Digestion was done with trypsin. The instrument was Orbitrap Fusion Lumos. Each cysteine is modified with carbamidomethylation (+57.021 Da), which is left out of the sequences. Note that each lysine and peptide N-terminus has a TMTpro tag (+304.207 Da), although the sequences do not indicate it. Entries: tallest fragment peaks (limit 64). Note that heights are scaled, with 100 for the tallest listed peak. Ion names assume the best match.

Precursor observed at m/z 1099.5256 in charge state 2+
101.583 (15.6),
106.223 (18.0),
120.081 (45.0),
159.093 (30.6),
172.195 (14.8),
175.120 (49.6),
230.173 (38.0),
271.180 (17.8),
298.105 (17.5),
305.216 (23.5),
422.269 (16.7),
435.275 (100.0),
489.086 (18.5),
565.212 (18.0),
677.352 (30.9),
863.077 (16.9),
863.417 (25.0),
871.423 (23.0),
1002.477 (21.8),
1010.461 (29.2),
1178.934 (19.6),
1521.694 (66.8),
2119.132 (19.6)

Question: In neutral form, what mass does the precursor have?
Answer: 2197.037 Da; that is (m/z − 1.00728) times 2.

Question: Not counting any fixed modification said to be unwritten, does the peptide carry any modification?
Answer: No, there is none to report.

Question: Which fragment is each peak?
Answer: {"175.12": "y1 +R", "435.28": "y3 +FL", "871.42": "y7", "1002.48": "y8 +M", "1521.69": "y12", "677.35": "b3 +QED", "863.42": "b5 +GE", "1010.46": "b6 +F", "271.18": "y2-NH3", "120.08": "imm(F)", "159.09": "imm(W)", "305.22": "whole tag"}

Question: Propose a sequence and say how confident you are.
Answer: QEDGEFWMSFSDFLR (90%)

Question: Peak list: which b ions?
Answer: b3, b5 and b6.